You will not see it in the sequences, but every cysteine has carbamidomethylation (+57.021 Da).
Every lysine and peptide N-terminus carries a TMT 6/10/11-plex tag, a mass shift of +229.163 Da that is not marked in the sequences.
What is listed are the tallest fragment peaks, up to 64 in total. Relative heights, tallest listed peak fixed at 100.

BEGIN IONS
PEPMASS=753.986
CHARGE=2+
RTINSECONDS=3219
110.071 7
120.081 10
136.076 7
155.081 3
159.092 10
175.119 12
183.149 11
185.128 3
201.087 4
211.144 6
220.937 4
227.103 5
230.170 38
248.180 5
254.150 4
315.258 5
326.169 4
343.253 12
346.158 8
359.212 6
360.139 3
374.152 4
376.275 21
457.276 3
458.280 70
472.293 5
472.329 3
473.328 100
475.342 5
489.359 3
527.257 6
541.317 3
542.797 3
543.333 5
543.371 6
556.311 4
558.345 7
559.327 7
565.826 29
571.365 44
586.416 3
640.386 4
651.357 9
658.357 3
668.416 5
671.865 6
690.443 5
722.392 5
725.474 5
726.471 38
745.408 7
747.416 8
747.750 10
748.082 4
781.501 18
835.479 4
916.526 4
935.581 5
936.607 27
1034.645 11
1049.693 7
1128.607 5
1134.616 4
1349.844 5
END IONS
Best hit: LDIPLPGVPK, 99%
Modifications: only the fixed ones; Elemental formula: C66[13C]8H125N13[15N]2O17; Precursor neutral mass: 1505.957 Da
Annotation: 155.08: int(PG); 183.15: int(IP-CO); 211.14: int(IP); 230.17: cleaved tag; 254.15: int(PGV); 315.26: a1; 326.17: int(DIP); 343.25: b1; 376.28: y1; 458.28: b2; 473.33: y2; 543.37: a3; 571.37: b3; 668.42: b4; 726.47: y5; 781.50: b5; 935.58: b7; 936.61: y7; 1034.65: b8; 1049.69: y8

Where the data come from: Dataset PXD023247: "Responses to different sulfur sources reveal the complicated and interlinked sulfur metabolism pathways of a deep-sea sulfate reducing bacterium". Species of origin: Oceanidesulfovibrio marinus. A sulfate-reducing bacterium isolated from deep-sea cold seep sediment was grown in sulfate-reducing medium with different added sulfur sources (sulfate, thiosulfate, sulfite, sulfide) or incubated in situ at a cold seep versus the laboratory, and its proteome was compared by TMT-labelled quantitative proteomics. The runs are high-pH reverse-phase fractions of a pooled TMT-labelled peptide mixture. Recorded for this sample: run type: fraction series; strain: CS1; material: cells. Peptides were produced with trypsin as the protease. Peptides were fragmented with HCD and the spectra were recorded on Q Exactive Plus.